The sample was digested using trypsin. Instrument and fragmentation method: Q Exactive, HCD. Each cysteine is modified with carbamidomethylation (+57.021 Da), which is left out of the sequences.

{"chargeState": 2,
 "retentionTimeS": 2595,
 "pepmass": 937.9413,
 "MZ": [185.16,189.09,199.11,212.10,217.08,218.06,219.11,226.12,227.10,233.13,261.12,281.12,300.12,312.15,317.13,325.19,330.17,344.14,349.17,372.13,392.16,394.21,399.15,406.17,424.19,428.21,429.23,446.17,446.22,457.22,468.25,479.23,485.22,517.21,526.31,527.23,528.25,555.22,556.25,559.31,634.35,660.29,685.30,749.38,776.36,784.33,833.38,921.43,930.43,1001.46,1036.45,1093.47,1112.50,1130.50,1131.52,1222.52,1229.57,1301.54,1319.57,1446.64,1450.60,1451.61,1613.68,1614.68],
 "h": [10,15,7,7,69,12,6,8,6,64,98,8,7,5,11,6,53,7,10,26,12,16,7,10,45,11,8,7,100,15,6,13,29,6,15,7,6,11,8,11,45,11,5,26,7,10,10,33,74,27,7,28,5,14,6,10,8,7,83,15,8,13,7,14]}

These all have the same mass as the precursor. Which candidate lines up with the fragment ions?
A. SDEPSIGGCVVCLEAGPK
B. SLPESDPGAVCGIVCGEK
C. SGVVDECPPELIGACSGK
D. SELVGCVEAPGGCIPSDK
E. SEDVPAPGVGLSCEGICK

D - SELVGCVEAPGGCIPSDK.

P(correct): 90%
Ion assignments:
189.09,a2
212.10,PGG internal
217.08,b2
226.12,APG internal
300.12,PSD internal
312.15,b3-H2O
317.13,VGC internal
330.17,b3
349.17,y3
372.13,PGGC internal
428.21,y4-H2O
429.23,b4
446.17,GCVE internal
446.22,y4
468.25,b5-H2O
485.22,PGGCI internal
559.31,y5
776.36,y7
833.38,y8
930.43,y9
1001.46,y10
1112.50,y11-H2O
1130.50,y11
1229.57,y12
1446.64,y14
Probably co-isolated: YPYMPEGDGDDTGTSLR, charge 2, m/z 937.40; its peaks: b2 261.12, b3 424.19, y6 634.35, y7 749.38, y9 921.43, y10 1036.45, y11 1093.47, y12 1222.52, y13 1319.57, y14 1450.60, y15 1613.68